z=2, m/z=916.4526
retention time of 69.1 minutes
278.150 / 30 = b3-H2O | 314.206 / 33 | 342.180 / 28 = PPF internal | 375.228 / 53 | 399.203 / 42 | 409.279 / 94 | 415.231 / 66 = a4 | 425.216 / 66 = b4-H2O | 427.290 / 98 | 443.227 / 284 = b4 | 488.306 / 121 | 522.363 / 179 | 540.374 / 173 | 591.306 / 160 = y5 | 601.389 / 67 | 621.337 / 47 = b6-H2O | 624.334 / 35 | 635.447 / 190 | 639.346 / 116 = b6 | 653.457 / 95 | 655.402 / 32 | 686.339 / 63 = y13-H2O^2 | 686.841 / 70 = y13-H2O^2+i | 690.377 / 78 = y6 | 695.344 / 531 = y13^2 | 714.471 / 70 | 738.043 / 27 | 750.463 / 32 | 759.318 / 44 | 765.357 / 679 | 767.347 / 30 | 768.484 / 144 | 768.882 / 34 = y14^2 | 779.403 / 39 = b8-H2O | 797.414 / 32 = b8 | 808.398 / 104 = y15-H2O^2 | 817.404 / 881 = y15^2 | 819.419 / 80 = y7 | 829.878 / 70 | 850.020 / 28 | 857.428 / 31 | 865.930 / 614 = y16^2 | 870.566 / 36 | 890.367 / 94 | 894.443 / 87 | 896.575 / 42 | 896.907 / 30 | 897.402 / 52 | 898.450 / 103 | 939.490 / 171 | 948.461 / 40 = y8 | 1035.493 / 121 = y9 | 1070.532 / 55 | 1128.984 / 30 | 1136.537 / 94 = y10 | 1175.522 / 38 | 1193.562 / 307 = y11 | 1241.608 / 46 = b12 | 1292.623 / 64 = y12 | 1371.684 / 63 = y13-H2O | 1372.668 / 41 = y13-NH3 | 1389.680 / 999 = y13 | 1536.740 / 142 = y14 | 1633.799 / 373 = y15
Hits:
#1 TPPFPVGTSEEVSESLR | 0.99
PTMs: none
Theoretical neutral mass: 1830.9000 Da
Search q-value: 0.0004
Observed mass: 1830.891 Da
Order not fixed by the main ion series: S13-R17

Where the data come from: Digestion: trypsin. Data were collected with CID fragmentation on LTQ Orbitrap Velos.